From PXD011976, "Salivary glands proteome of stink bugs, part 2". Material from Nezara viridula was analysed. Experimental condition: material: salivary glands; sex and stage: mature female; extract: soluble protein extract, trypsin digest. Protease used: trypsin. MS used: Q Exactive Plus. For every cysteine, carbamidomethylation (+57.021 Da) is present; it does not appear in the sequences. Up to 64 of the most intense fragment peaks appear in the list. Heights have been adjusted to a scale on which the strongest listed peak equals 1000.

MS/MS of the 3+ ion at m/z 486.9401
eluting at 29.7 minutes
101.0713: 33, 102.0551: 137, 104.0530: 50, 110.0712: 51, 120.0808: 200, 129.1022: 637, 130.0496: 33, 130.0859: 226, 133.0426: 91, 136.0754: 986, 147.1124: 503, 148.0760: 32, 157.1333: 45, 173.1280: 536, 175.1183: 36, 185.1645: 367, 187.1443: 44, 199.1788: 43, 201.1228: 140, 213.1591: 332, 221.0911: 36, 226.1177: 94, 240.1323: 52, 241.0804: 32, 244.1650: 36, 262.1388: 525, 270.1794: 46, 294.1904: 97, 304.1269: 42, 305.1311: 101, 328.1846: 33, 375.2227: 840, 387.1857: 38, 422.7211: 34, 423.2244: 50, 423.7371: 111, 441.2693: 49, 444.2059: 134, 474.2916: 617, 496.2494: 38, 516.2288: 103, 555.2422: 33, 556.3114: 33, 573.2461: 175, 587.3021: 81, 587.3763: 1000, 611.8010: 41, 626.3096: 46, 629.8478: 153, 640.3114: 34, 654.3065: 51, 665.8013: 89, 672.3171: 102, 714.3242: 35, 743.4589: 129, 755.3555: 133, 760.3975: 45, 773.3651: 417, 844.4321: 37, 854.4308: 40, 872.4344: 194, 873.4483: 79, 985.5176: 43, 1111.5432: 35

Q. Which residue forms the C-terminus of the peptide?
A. Lysine, written K.

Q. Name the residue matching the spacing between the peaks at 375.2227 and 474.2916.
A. The gap comes to 99.0689. The residue that fits is valine (V), residue mass 99.0684.

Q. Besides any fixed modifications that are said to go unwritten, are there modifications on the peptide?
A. No modification to report.

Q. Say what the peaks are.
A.
102.0551 imm(E)
129.1022 y1-H2O
130.0859 y1-NH3
147.1124 y1
173.1280 a2
185.1645 internal-VL-CO
201.1228 b2
213.1591 internal-VL
262.1388 y2
270.1794 internal-GVL
294.1904 y5 2+
328.1846 internal-VLD
375.2227 y3
387.1857 b7 2+
441.2693 internal-LVLD
474.2916 y4
516.2288 internal-KEEE
587.3021 b5
587.3763 y5
629.8478 y11 2+
743.4589 y7
755.3555 b7-H2O
773.3651 b7
854.4308 b8-H2O
872.4344 b8
985.5176 b9

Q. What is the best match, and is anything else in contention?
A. {"SLKEEEGVLVLDK": "confident"}

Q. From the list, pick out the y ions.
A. y1, y2, y3, y4, y5, y7 and y11.

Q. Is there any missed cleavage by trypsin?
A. 1, C-terminal to K3.

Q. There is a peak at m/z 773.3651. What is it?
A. Ion: b7. m/z: 773.3651. Corresponds to the first 7 residues (SLKEEEG), charge 1+.

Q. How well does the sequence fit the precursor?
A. theoretical_mz=486.9399; error=+0.5 ppm.